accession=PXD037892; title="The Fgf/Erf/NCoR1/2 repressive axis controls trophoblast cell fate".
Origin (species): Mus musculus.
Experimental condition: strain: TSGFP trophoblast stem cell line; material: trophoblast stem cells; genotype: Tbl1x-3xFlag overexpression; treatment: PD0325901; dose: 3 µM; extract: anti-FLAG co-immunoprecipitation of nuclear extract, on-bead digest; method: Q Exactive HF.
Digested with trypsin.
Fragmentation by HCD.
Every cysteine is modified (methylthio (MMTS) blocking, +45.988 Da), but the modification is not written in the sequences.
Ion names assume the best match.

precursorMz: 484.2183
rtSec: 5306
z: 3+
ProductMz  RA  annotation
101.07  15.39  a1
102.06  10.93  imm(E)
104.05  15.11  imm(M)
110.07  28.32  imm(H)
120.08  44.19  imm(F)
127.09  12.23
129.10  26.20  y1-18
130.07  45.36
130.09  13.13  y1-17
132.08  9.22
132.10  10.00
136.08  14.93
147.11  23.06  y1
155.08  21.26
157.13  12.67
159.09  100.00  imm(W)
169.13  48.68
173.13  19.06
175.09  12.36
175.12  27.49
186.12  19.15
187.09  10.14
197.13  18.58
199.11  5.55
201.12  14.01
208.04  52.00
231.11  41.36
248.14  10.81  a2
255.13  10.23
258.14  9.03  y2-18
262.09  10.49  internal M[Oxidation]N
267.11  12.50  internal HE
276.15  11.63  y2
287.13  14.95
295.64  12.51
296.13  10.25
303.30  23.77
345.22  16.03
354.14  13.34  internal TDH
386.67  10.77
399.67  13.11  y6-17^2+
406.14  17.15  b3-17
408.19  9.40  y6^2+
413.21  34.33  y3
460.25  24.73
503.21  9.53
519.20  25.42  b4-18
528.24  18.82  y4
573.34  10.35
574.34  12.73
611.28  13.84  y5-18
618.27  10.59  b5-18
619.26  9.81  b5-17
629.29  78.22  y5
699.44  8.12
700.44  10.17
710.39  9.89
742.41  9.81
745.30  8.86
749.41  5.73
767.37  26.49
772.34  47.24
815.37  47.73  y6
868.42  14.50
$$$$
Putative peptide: QFM[Oxidation]NVWTDHEK
Match probability: 0.99
Alternatives: n/a
Modified residues: oxidation on M3
Molecular formula: C64H91N17O20S
Calculated mass: 1449.6347 Da
Cleavages seen: 6 of 10
From protein: Nuclear receptor corepressor 1 (Ncor1, Q60974)
Position in protein: 435-445
Residues the ladder does not order: Q1-V5